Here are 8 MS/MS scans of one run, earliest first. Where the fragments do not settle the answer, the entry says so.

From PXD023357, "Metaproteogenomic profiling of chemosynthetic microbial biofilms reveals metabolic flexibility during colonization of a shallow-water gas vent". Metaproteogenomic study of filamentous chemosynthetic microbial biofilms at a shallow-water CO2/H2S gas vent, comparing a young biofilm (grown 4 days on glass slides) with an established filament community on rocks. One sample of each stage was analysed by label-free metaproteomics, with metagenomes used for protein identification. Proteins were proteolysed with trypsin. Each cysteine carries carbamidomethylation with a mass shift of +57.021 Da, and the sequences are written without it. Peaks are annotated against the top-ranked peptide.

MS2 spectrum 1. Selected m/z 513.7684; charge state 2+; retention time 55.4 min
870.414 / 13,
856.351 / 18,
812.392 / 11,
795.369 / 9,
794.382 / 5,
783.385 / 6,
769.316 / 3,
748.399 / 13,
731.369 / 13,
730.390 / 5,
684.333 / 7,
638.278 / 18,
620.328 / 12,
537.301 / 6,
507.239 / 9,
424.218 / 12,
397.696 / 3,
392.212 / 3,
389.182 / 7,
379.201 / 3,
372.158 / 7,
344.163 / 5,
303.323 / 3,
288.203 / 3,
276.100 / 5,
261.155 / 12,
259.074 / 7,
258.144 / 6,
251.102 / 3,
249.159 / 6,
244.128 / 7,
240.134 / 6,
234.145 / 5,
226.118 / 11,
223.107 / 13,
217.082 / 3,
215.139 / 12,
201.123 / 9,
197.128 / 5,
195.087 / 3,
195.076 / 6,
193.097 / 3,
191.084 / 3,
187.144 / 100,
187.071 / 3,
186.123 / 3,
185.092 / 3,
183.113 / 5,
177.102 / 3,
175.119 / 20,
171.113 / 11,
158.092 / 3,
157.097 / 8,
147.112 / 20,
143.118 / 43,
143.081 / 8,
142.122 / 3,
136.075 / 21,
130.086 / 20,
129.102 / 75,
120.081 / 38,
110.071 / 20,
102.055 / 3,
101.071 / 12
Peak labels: 147.112 y1+, 261.155 y2+, 424.218 y3+, 537.301 y4+, 684.333 y5+, 812.392 y6+, 215.139 b2+, 129.102 y1-H2O+, 130.086 y1-NH3+, 244.128 y2-NH3+, 748.399 y6-CH4SO+, 795.369 y6-NH3+, 197.128 b2-H2O+, 187.144 a2+, 389.182 int IQM[+15.9949], 101.071 imm. Q, 136.075 imm. Y
First choice: TIQM[+15.9949]LYNK - 50%; TLQM[+15.9949]LYNK - 50%
I/L variants: identical fragment masses.

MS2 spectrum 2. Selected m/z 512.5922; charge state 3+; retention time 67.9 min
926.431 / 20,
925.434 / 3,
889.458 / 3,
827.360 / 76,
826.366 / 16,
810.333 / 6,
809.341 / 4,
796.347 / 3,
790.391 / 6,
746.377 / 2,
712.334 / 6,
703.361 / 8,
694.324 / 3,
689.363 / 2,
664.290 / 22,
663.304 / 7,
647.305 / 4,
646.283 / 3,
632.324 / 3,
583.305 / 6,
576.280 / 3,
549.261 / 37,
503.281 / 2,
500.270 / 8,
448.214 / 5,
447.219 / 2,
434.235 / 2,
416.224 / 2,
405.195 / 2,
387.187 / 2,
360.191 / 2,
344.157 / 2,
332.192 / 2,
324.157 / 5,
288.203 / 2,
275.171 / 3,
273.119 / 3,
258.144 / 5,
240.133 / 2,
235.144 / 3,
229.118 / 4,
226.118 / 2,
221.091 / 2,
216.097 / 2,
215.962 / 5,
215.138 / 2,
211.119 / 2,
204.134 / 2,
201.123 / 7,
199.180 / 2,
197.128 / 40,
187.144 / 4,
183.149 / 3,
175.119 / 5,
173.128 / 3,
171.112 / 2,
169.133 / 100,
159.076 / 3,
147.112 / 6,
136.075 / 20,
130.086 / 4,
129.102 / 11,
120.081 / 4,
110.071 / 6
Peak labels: 147.112 y1+, 275.171 y2+, 503.281 y4+, 632.324 y5+, 703.361 y6+, 790.391 y7+, 889.458 y8+, 258.144 b2+, 387.187 b3+, 500.270 b4+, 647.305 b5+, 324.157 b5++, 746.377 b6+, 129.102 y1-H2O+, 130.086 y1-NH3+, 240.133 b2-H2O+, 583.305 b5-CH4SO+
First choice: KEELM[+15.9949]VSAEDLQK - 90%
Theoretical neutral mass: 1534.7549 Da

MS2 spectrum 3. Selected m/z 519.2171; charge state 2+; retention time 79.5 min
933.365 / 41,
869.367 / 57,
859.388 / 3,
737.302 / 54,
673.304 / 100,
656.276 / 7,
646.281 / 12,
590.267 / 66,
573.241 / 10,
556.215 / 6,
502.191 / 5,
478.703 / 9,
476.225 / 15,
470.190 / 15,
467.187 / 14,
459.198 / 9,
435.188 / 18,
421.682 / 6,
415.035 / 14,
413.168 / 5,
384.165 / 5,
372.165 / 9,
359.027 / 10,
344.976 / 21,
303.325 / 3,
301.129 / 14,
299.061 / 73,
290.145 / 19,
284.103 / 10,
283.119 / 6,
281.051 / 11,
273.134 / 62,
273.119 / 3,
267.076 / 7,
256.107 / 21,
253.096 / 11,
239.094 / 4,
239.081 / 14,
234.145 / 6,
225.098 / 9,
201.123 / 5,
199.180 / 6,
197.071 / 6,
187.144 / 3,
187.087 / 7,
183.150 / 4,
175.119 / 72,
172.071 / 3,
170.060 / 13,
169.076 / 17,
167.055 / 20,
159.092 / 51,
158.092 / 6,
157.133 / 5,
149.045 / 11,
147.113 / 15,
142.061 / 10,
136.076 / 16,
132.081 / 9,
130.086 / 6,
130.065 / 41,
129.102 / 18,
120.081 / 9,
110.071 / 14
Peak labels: 175.119 y1+, 290.145 y2+, 476.225 y3+, 590.267 y4+, 737.302 y5+, 301.129 b2+, 158.092 y1-NH3+, 273.119 y2-NH3+, 459.198 y3-NH3+, 573.241 y4-NH3+, 673.304 y5-CH4SO+, 859.388 y6-CH4SO+, 283.119 b2-H2O+, 284.103 b2-NH3+, 384.165 b3-CH4SO+, 273.134 a2+, 159.092 imm. W
First choice: NWM[+15.9949]NWDR - 99%
Theoretical neutral mass: 1036.4185 Da

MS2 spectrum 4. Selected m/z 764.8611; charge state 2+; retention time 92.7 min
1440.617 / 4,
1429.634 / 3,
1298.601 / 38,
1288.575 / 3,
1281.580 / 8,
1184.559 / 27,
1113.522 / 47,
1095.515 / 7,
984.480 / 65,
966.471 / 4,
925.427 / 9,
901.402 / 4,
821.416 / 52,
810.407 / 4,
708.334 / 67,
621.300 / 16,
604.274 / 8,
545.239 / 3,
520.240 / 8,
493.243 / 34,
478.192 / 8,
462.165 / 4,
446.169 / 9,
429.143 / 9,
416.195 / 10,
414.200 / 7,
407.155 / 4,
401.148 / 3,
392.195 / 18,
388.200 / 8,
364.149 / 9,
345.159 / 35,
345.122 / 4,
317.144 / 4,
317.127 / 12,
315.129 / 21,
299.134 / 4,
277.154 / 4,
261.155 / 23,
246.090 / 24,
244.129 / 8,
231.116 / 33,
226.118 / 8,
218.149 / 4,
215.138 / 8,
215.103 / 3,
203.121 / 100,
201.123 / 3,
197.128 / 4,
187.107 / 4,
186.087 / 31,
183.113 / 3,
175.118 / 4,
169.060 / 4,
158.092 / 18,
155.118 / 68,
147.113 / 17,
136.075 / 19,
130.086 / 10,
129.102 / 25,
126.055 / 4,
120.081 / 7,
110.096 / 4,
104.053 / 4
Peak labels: 147.113 y1+, 261.155 y2+, 392.195 y3+, 493.243 y4+, 621.300 y5+, 708.334 y6+, 821.416 y7+, 984.480 y8+, 1113.522 y9+, 1184.559 y10+, 1298.601 y11+, 1429.634 y12+, 231.116 b2+, 345.159 b3+, 416.195 b4+, 545.239 b5+, 129.102 y1-H2O+, 130.086 y1-NH3+, 244.129 y2-NH3+, 604.274 y5-NH3+, 966.471 y8-H2O+, 1095.515 y9-H2O+, 1281.580 y11-NH3+, 203.121 a2+, 388.200 a4+, 158.092 int NA-CO, 183.113 int LS-H2O, 186.087 int NA, 201.123 int LS, 246.090 int MN, 277.154 int YL, 299.134 int SQT-H2O, 315.129 int NAE, 317.127 int MNA, 317.144 int SQT, 364.149 int AEY, 446.169 int MNAE, 478.192 int NAEY, 104.053 imm. M, 136.075 imm. Y
First choice: VMNAEYLSQTMNK - 99%
Theoretical neutral mass: 1527.7062 Da

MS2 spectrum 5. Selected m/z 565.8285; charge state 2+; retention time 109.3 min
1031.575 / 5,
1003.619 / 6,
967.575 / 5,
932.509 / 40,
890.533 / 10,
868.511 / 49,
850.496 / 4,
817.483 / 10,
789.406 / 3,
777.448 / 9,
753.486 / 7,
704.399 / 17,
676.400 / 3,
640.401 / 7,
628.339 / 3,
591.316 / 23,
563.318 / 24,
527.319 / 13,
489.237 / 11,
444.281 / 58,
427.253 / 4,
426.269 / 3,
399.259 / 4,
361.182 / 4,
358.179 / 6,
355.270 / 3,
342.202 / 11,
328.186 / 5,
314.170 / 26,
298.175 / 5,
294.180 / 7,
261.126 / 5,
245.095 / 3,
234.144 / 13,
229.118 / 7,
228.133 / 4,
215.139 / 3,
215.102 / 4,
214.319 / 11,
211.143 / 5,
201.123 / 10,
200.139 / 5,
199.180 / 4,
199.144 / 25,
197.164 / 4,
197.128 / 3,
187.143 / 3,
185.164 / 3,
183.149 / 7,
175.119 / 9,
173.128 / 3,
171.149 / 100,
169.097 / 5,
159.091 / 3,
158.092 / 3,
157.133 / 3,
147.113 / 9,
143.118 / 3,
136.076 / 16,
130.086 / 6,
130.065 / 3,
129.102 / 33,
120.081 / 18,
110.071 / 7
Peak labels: 147.113 y1+, 234.144 y2+, 444.281 y4+, 591.316 y5+, 704.399 y6+, 817.483 y7+, 932.509 y8+, 1031.575 y9+, 199.144 b2+, 314.170 b3+, 427.253 b4+, 129.102 y1-H2O+, 130.086 y1-NH3+, 426.269 y4-H2O+, 527.319 y5-CH4SO+, 640.401 y6-CH4SO+, 753.486 y7-CH4SO+, 868.511 y8-CH4SO+, 967.575 y9-CH4SO+, 171.149 a2+, 399.259 a4+, 173.128 int IS-CO, 183.149 int PI-CO, 201.123 int IS, 211.143 int PI, 215.102 int VD, 229.118 int DL, 245.095 int M[+15.9949]P, 261.126 int IM[+15.9949], 298.175 int PIS, 328.186 int VDL, 342.202 int DLI, 358.179 int IM[+15.9949]P, 489.237 int DLIM[+15.9949]
First choice: VVDLIM[+15.9949]PISK - 99%
Theoretical neutral mass: 1129.6417 Da
Further peaks fit a co-eluting peptide: KLLTIPATFK (2+), giving 294.180 y2+, 355.270 b3+, 563.318 y5+, 676.400 y6+, 777.448 y7+, 890.533 y8+, 1003.619 y9+

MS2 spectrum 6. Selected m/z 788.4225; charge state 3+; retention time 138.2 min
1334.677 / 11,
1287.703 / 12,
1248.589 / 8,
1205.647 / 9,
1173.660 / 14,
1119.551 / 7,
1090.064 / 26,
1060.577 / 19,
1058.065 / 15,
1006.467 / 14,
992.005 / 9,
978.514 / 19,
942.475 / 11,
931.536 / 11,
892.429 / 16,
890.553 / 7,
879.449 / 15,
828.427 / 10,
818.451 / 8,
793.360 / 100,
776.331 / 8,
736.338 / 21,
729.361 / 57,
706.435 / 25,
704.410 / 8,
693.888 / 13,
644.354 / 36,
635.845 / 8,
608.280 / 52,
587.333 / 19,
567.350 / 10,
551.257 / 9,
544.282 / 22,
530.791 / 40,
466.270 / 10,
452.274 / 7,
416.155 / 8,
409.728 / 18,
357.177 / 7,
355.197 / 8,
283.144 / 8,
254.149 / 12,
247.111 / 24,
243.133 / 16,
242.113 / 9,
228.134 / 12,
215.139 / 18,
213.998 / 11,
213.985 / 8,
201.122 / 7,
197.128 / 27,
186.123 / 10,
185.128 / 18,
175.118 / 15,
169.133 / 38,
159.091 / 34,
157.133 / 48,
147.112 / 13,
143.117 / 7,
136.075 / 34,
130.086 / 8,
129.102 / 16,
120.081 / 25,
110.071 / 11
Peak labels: 175.118 y1+, 551.257 y5+, 608.280 y6+, 736.338 y7+, 793.360 y8+, 892.429 y9+, 1006.467 y10+, 1119.551 y11+, 1248.589 y12+, 992.005 y19++, 1090.064 y21++, 185.128 b2+, 544.282 y6-CH4SO+, 776.331 y8-NH3+, 828.427 y9-CH4SO+, 942.475 y10-CH4SO+, 729.361 y14-H2O++, 1058.065 y21-CH4SO++, 157.133 a2+, 254.149 int PVG, 355.197 int PVGT, 357.177 int NIE, 567.350 int PVGTLV, 110.071 imm. H
First choice: AIPVGTLVHNIELNVGQGGTM[+15.9949]AR - 99%
Theoretical neutral mass: 2362.2427 Da

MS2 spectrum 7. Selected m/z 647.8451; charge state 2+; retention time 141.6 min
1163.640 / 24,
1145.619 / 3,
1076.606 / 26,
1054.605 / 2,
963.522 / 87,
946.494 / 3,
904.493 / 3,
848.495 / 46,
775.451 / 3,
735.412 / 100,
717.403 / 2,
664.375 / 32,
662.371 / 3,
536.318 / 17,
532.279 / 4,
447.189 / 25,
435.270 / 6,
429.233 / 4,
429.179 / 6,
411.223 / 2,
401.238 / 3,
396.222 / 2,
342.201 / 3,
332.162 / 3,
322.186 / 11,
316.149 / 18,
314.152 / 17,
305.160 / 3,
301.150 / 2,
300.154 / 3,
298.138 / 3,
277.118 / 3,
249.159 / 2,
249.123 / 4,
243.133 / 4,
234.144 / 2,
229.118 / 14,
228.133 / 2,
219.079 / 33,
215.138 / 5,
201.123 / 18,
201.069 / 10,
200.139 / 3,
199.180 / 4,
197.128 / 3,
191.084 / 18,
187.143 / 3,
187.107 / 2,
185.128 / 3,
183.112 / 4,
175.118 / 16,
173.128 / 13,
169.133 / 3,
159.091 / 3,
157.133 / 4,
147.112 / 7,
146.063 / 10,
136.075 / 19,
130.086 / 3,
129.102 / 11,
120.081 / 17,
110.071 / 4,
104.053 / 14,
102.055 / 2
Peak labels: 175.118 y1+, 322.186 y2+, 435.270 y3+, 536.318 y4+, 664.375 y5+, 735.412 y6+, 848.495 y7+, 963.522 y8+, 1076.606 y9+, 1163.640 y10+, 219.079 b2+, 332.162 b3+, 447.189 b4+, 305.160 y2-NH3+, 717.403 y6-H2O+, 946.494 y8-NH3+, 1145.619 y10-H2O+, 201.069 b2-H2O+, 314.152 b3-H2O+, 429.179 b4-H2O+, 191.084 a2+, 157.133 int IA-CO, 173.128 int SI-CO, 183.112 int SI-H2O, 185.128 int IA, 187.143 int TI-CO, 197.128 int TI-H2O, 201.123 int SI, 215.138 int TI, 229.118 int ID, 298.138 int SID-H2O, 300.154 int DIA, 301.150 int AQT, 316.149 int SID, 342.201 int IDI, 429.233 int SIDI, 104.053 imm. M, 120.081 imm. F
First choice: MSIDIAQTIFR - 99%
Theoretical neutral mass: 1293.6751 Da

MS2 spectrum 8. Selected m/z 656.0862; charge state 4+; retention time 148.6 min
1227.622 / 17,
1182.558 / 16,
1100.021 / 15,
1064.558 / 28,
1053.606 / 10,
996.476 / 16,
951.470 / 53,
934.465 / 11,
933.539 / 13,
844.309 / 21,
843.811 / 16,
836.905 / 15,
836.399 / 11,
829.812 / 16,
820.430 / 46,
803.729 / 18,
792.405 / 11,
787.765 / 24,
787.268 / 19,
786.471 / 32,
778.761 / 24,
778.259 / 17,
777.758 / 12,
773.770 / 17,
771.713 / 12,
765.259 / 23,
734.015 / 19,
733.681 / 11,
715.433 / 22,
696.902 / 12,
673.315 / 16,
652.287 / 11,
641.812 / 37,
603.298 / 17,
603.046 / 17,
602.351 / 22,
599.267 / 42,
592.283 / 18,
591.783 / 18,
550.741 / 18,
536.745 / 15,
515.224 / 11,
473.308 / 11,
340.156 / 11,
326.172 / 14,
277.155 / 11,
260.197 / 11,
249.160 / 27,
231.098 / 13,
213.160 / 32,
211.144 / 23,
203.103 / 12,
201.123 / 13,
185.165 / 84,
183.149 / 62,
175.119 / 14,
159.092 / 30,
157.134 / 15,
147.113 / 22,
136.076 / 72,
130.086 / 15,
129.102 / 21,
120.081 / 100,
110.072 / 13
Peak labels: 147.113 y1+, 820.430 y7+, 951.470 y8+, 1064.558 y9+, 1227.622 y10+, 792.405 y13++, 934.465 y15++, 1100.021 y18++, 733.681 y18+++, 803.729 y20+++, 603.046 y20++++, 213.160 b2+, 129.102 y1-H2O+, 130.086 y1-NH3+, 185.165 a2+, 183.149 int PI-CO, 211.144 int PI, 249.160 int YL-CO, 277.155 int YL, 326.172 int PID, 110.072 imm. H, 120.081 imm. F, 136.076 imm. Y, 159.092 imm. W, 603.298 y20++++ isotope, 734.015 y18+++ isotope
First choice: IVPIDSEHFGLWYLMGERPFSK - 90%
Theoretical neutral mass: 2620.3148 Da